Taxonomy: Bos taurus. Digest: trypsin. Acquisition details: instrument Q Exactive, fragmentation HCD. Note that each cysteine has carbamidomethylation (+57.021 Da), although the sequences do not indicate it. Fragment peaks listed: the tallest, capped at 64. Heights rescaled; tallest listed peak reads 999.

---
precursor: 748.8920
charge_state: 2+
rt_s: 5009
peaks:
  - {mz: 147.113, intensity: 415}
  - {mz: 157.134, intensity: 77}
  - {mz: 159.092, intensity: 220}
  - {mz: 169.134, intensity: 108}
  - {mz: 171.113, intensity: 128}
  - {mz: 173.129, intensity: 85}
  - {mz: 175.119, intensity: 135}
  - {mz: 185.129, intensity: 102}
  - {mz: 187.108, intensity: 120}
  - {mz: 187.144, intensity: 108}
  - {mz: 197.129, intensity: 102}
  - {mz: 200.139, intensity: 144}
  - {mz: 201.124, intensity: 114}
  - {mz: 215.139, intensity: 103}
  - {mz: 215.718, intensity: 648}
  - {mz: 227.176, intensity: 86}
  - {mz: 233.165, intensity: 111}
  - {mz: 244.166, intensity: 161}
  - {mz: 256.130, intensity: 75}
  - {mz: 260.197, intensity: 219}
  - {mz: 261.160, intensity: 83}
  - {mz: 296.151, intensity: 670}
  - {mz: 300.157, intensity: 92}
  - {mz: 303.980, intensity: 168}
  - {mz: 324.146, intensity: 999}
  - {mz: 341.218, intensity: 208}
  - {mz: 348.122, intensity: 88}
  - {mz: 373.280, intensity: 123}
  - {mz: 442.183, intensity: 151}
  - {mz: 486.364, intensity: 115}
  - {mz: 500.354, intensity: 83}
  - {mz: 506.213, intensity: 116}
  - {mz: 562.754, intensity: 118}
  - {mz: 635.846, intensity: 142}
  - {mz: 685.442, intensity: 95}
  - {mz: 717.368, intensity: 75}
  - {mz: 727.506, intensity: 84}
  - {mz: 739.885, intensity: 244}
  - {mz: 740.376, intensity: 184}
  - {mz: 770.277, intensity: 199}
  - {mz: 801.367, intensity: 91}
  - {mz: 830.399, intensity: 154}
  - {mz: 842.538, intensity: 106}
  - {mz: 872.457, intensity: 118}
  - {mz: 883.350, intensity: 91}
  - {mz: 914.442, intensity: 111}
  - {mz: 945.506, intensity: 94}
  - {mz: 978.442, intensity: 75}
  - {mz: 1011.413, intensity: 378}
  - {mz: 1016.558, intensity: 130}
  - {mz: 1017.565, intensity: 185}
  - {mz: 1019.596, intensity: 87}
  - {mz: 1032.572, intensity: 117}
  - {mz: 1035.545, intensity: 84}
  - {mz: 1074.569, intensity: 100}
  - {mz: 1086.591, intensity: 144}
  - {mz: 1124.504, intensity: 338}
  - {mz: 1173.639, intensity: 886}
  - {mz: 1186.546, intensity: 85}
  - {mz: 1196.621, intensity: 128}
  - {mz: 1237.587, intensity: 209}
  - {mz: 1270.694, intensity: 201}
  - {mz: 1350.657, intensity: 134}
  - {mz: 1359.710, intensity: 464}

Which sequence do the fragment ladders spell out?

The neutral mass is 1495.769 Da for the 2+ precursor at m/z 748.8920.

Take water plus a proton (19.018) as the start and read the y series from the C-terminus:
y1 147.113: +128.095 = K
y2 260.197: +113.084 = L/I
y3 373.280: +113.083 = L/I
y4 486.364: +113.084 = L/I
y6 727.506: +241.142 = possibly L/I + Q (order not shown)
y7 842.538: +115.032 = D
y9 1086.591: +244.053 = possibly D + E (order not shown)
y10 1173.639: +87.048 = S
y11 1359.710: +186.071 = W
What is left from the last y ion to MH+: 137.07 = H

b series | from N-terminus | start H+ (1.007):
b2 324.146: +323.139 = possibly H + W (order not shown)
b? 770.277: +446.131 = a stretch of undetermined residues
b? 883.350: +113.073 = L/I
b? 1011.413: +128.063 = Q
b? 1124.504: +113.091 = L/I
b? 1237.587: +113.083 = L/I
b? 1350.657: +113.070 = L/I
End of the b ladder to MH+ - H2O: 128.11 = K

Putting the steps together: HWS(244.053 Da)DLQLLLK. This is not a full sequence. Leu and Ile weigh the same, so both are written L.

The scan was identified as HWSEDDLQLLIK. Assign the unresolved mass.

ED weighs 244.070, for the gap of 244.053.
Peptide mass: 1495.767 Da (calculated).

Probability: 99%
What each peak is: {"147.113": "y1", "159.092": "Imm-W", "227.176": "LL internal", "260.197": "y2", "296.151": "a2", "324.146": "b2", "373.280": "y3", "442.183": "b7^2", "486.364": "y4", "506.213": "b8^2", "562.754": "b9^2", "727.506": "y6", "739.885": "parent-18^2", "740.376": "parent-17^2", "770.277": "b6", "842.538": "y7", "883.350": "b7", "1011.413": "b8", "1086.591": "y9", "1124.504": "b9", "1173.639": "y10", "1237.587": "b10", "1350.657": "b11", "1359.710": "y11"}